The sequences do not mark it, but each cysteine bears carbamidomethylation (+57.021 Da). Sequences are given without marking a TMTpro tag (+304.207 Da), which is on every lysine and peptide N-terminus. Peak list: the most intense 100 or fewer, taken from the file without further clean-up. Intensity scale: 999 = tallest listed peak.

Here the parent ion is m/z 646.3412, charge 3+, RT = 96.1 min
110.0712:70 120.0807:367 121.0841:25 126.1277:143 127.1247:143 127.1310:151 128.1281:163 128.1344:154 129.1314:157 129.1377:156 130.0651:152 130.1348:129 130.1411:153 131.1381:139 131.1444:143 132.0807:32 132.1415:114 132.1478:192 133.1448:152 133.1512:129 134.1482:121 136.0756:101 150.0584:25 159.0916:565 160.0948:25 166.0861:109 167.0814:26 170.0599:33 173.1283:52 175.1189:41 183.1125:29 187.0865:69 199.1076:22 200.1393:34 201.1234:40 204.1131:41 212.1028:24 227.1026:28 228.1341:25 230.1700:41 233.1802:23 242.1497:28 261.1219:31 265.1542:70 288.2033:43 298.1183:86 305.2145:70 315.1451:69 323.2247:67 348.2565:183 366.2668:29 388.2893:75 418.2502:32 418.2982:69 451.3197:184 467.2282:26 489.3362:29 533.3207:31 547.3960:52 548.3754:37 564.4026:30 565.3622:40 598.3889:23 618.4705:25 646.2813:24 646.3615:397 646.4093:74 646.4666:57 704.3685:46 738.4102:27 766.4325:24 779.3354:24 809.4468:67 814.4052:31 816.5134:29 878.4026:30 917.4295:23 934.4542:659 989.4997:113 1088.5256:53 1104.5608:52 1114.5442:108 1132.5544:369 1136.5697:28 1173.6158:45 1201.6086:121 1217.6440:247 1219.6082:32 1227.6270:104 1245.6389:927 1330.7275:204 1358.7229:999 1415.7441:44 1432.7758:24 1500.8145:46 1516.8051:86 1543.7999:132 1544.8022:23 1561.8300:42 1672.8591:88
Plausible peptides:
1. NRDEDPTLLWQVF (prob. 0.99)
Chemical formula: C82[13C]7H134N20[15N]2O26
Calculated mass: 1936.0015 Da
Error: +0.1 ppm
Explained intensity: 68%
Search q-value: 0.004
Taxon: Rattus norvegicus
Precursor neutral mass: 1936.002 Da
Cleavage: one end was not made by the enzyme
Residues the ladder does not order: N1-D5, P6-T7, W10-Q11
Identified fragments:
imm F 120.08
imm F iso1 121.08
reporter ion 126.13
reporter ion 127.12
reporter ion 127.13
reporter ion 128.13
reporter ion 128.13
reporter ion 129.13
reporter ion 129.14
reporter ion 130.13
reporter ion 130.14
reporter ion 131.14
reporter ion 131.14
reporter ion 132.14
reporter ion 132.15
reporter ion 133.14
reporter ion 133.15
reporter ion 134.15
imm W 159.09
imm W iso1 160.09
y1 166.09
PT internal 199.11
QV-CO internal 200.14
QV internal 228.13
y2 265.15
tag ion 305.21
WQ internal 315.15
b5-NH3 917.43
b5 934.45
a7 1104.56
b7-H2O 1114.54
b7 1132.55
a8 1217.64
b8-H2O 1227.63
b8 1245.64
a9 1330.73
b9 1358.72
b11 1672.86

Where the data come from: The sample is from Rattus norvegicus. The sample: material: hippocampus; time: young adult (8 weeks old at start); tmt mix: ethanol gavage and water gavage rats; fraction: 23. Digestion enzyme: trypsin. Instrument: Q Exactive HF.